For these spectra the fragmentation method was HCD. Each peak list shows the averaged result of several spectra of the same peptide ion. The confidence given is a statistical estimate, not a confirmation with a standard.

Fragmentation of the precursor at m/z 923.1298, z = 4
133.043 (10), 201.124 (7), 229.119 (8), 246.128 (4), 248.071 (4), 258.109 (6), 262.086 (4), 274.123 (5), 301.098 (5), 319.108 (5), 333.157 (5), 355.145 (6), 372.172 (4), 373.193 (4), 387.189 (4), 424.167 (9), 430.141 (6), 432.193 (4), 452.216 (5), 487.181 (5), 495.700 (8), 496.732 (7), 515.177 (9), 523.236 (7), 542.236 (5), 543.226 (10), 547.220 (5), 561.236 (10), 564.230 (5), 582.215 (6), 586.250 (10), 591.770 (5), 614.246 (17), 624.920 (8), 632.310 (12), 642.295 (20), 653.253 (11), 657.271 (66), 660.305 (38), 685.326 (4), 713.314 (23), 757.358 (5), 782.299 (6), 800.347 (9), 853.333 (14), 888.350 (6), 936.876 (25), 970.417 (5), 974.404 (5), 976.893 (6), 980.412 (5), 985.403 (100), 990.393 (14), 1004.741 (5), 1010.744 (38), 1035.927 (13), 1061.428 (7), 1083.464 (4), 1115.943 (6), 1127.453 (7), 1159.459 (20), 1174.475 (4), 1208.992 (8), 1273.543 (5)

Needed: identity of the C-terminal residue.
Arginine [R].

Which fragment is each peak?
582.215 [y4], 653.253 [y5 +A], 782.299 [y6 +E], 853.333 [y7 +A], 990.393 [y8 +H], 495.700 [y8^2], 1127.453 [y9 +H], 564.230 [y9^2], 888.350 [y14^2], 936.876 [y15^2 +P], 624.920 [y15^3], 985.403 [y16^2 +P], 657.271 [y16^3], 1035.927 [y17^2 +T], 1115.943 [y18^2 +C(cam)], 1159.459 [y19^2 +S], 1208.992 [y20^2 +V], 1010.744 [y25^3], 229.119 [b2 +VE], 387.189 [b4 +GT], 547.220 [b5 +C(cam)], 660.305 [b6 +L], 757.358 [b7 +P], 1174.475 [b10 +PC(cam)C(cam)], 1273.543 [b11 +V], 976.893 [y16-17^2], 642.295 [b6-18], 201.124 [a2], 632.310 [a6], 246.128 [int(C(cam)L-28)], 248.071 [int(SC(cam))], 262.086 [int(TC(cam))], 274.123 [int(C(cam)L)], 301.098 [int(GTC(cam)-18)], 319.108 [int(GTC(cam))], 355.145 [int(PPC(cam))], 432.193 [int(GTC(cam)L)], 515.177 [int(PPC(cam)C(cam))], 614.246 [int(PPC(cam)C(cam)V)], 713.314 [int(PPC(cam)C(cam)VV)], 133.043 [Imm-C(cam)]

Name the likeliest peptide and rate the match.
VEGTC(cam)LPPC(cam)C(cam)VVSC(cam)TPPSC(cam)C(cam)QLHHAEASC(cam)C(cam)R
Confidence in the match: high
Runners-up: none found

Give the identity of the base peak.
m/z 985.403 is identified as y16^2, representing the last 16 residues (PPSCCQLHHAEASCCR), charge 2+.

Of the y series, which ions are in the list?
y4, y5, y6, y7, y8, y9, y14, y15, y16, y17, y18, y19, y20 and y25.